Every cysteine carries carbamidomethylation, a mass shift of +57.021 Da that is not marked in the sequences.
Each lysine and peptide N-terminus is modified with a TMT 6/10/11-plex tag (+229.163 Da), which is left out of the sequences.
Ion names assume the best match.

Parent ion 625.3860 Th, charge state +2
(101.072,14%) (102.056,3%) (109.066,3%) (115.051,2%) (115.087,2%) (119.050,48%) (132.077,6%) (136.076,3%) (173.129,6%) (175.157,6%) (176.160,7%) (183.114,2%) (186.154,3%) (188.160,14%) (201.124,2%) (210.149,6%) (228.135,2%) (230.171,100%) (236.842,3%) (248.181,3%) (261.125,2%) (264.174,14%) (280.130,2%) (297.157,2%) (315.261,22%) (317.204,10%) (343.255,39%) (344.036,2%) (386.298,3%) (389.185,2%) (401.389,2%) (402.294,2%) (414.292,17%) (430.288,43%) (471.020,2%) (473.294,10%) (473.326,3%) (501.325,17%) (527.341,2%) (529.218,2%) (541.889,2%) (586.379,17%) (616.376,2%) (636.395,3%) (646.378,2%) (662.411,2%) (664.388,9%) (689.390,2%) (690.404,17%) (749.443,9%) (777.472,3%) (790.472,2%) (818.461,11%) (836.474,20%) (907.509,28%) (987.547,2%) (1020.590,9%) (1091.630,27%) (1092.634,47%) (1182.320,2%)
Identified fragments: 473.294 = y2 +D(-h2o)K; 586.379 = y3 +L; 749.443 = y4 +Y; 836.474 = y5 +S; 907.509 = y6 +A; 343.255 = b1 +L; 414.292 = b2 +A; 501.325 = b3 +S; 664.388 = b4 +Y; 777.472 = b5 +L; 818.461 = y5-H2O; 646.378 = b4-H2O; 315.261 = a1; 386.298 = a2; 473.326 = a3; 636.395 = a4; 616.376 = p-H2O++; 136.076 = imm(Y); 230.171 = intact tag
Interpretation: LASYLD(-h2o)K (prob. 90%)
Modified residues: dehydration on D6 | Molecular formula: C53[13C]8H98N10[15N]2O15 | Theoretical neutral mass: 1248.7484 Da | Mass error: +7.3 ppm | Intensity explained: 49% | Cleavages seen: 5 of 6 | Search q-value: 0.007 | Measured neutral mass: 1248.757 Da

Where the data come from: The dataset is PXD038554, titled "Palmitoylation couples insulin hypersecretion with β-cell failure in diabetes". The sample comes from Mus musculus. Islet lysates blocked with MMTS, palmitoylated proteins captured on thiopropyl-sepharose with hydroxylamine cleavage (acyl-RAC), trypsin digested, TMT10plex labelled, nano-LC-MS/MS on Q Exactive HF. Conditions of this sample: material: pancreatic islets; extract: acyl-RAC palmitoylated protein enrichment. Protein cleavage by trypsin. Instrument: Q Exactive HF.